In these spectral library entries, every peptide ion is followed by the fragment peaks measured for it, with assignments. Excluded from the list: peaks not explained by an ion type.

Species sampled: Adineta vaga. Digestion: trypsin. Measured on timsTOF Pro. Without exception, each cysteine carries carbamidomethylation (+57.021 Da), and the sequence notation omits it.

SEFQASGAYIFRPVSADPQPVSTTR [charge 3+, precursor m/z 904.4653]
276.1345	17	FQ internal
347.1735	6	FQA internal
364.1534	19	b3
443.2425	13	y8(2+)
443.7450	13	y8(2+) M+1
464.2463	6	y4
474.1995	11	b4-H2O
492.2112	26	b4
545.2348	11	b5-H2O
546.2195	15	b5-NH3
563.2463	73	b5
632.2690	14	b6-H2O
633.2614	12	b6-NH3
650.2773	36	b6
660.3704	31	y6
679.3362	25	b12(2+)
689.2880	10	b7-H2O
707.2999	19	b7
727.8610	6	b13(2+)
760.3317	11	b8-H2O
761.3178	11	b8-NH3
778.3399	37	b8
788.4240	6	y7
885.4780	60	y8
941.4013	20	b9
967.5289	41	y17(2+)
1031.5575	60	y19(2+)
1054.4813	13	b10
1075.0730	92	y20(2+)
1110.5936	64	y21(2+)
1111.0939	100	y21(2+) M+1
1174.6237	22	y22(2+)
1175.1246	44	y22(2+) M+1
Estimated confidence: high

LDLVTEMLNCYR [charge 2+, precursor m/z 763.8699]
314.2081	6	a3
328.1880	6	DLV internal
342.2018	38	b3
413.2739	13	a4
441.2739	7	b4
461.2072	3	VTEM internal
475.2242	3	TEML internal
498.2095	3	y3
524.3103	13	b5-H2O
543.7388	3	y8(2+)
584.2707	4	y9-H2O(2+)
595.2352	7	y4-NH3
612.2588	46	y4
649.8157	4	y10(2+)
653.3576	3	b6-H2O
671.3592	14	b6
725.3406	30	y5
754.8634	5	precursor-H2O(2+)
856.3818	53	y6
985.4261	43	y7
1068.4558	3	y8-H2O
1069.4429	3	y8-NH3
1086.4695	100	y8
1185.5382	13	y9
Estimated confidence: very high